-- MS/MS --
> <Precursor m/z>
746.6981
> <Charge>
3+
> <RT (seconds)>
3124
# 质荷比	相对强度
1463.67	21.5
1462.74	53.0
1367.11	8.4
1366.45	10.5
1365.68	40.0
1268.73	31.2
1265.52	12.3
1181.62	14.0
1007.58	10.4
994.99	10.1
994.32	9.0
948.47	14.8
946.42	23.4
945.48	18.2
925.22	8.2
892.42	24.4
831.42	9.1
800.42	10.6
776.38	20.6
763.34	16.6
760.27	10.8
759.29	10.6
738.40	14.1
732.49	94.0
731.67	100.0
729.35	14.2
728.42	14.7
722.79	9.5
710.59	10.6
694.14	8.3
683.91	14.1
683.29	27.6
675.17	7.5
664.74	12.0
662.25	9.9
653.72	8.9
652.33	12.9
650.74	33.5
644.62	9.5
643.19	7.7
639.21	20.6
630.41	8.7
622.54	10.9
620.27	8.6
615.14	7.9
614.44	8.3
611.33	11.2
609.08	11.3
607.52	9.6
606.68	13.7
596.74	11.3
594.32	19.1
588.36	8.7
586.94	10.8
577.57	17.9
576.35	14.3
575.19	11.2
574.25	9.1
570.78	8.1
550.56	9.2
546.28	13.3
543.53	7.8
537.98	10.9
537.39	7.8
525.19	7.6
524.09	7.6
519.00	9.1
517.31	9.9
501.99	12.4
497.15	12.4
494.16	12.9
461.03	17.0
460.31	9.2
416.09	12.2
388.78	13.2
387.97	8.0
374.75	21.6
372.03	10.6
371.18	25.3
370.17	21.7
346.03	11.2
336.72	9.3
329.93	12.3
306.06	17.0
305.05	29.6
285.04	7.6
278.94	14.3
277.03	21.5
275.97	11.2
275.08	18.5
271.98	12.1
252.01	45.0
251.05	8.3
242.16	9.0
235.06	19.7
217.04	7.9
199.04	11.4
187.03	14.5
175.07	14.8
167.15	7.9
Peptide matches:
* NHHLHHPPSSSDEISQFLR - 99%
Formula: C97H144N32O30 | Precursor error: -0.1 ppm | Intensity explained: 35% | Measured neutral mass: 2237.072 Da | Order not fixed by the main ion series: N1-H2, H3-H5, I14-L18
Annotated peaks: 175.07 y1 | 763.34 y6 | 892.42 y7 | 1007.58 y8 | 1181.62 y10 | 1268.73 y11 | 1365.68 y12 | 1462.74 y13 | 731.67 y13^2 | 800.42 y14^2 | 994.32 y17^2 | 639.21 b5 | 776.38 b6 | 388.78 b6^2 | 738.40 b13^2 | 546.28 y4-NH3 | 675.17 y12-NH3^2 | 235.06 b2-NH3 | 371.18 b3-H2O | 252.01 b2 or b4^2 | 650.74 y5 or b17^3 | 1463.67 y13 13C

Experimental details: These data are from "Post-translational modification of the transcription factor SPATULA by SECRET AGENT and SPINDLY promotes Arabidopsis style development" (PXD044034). This one is from Arabidopsis thaliana. Sample details: material: inflorescence. Digestion protease: trypsin. The measurements used Orbitrap Fusion as the mass spectrometer and HCD for fragmentation. The fragment scans are low resolution (about ±0.5 m/z).